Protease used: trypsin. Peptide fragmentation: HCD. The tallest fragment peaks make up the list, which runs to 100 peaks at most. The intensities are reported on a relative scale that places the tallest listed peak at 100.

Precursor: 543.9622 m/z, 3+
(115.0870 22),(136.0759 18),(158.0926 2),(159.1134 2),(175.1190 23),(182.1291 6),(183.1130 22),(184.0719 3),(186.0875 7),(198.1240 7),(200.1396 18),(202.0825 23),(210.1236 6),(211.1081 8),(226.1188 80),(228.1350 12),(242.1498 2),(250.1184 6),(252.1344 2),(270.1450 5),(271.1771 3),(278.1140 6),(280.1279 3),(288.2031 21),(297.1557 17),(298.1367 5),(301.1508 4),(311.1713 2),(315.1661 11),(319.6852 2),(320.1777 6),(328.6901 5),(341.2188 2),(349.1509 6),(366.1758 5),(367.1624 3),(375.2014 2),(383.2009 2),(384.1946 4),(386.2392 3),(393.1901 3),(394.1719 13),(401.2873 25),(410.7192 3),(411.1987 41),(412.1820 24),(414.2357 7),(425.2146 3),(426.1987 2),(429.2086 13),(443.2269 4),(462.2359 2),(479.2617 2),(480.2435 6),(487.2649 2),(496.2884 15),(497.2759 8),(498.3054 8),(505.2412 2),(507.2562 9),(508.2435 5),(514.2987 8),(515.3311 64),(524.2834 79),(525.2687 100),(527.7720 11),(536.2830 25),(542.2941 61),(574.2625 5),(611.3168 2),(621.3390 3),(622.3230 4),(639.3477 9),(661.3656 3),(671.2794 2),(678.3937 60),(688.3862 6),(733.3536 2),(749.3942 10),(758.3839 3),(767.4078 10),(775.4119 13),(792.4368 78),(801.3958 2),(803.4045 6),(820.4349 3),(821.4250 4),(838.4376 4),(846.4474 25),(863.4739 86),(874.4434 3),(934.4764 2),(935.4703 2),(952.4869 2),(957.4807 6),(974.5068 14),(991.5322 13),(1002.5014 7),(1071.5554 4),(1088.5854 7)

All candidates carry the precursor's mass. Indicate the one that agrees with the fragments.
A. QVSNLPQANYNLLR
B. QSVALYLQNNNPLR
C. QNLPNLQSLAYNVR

Choice A (QVSNLPQANYNLLR).

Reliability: firm, 99%
Peak labels: 136.0759: Imm-Y, 158.0926: y(1)-NH3+, 175.1190: y(1)+, 184.0719: internal SN-H2O, 186.0875: internal AN, 198.1240: internal PQ-CO, 200.1396: a(2)+, 202.0825: internal SN, 210.1236: b(2)-H2O+, 211.1081: b(2)-NH3+, 226.1188: internal PQ, 228.1350: b(2)+, 250.1184: internal NY-CO, 271.1771: y(2)-NH3+, 278.1140: internal NY, 288.2031: y(2)+, 297.1557: b(3)-H2O+, 298.1367: b(3)-NH3+, 301.1508: internal VSN, 315.1661: b(3)+, 341.2188: internal NLL, 349.1509: internal ANY, 401.2873: y(3)+, 411.1987: b(4)-H2O+, 412.1820: b(4)-NH3+, 414.2357: internal VSNL, 429.2086: b(4)+, 498.3054: y(4)-NH3+, 505.2412: internal NYNL, 514.2987: a(5)+, 515.3311: y(4)+, 524.2834: b(5)-H2O+, 525.2687: b(5)-NH3+, 536.2830: y(9)-NH3++, 542.2941: b(5)+, 574.2625: internal PQANY, 621.3390: b(6)-H2O+, 622.3230: b(6)-NH3+, 639.3477: b(6)+, 661.3656: y(5)-NH3+, 678.3937: y(5)+, 749.3942: b(7)-H2O+, 767.4078: b(7)+, 775.4119: y(6)-NH3+, 792.4368: y(6)+, 820.4349: b(8)-H2O+, 838.4376: b(8)+, 846.4474: y(7)-NH3+, 863.4739: y(7)+, 934.4764: b(9)-H2O+, 952.4869: b(9)+, 974.5068: y(8)-NH3+, 991.5322: y(8)+, 1071.5554: y(9)-NH3+, 1088.5854: y(9)+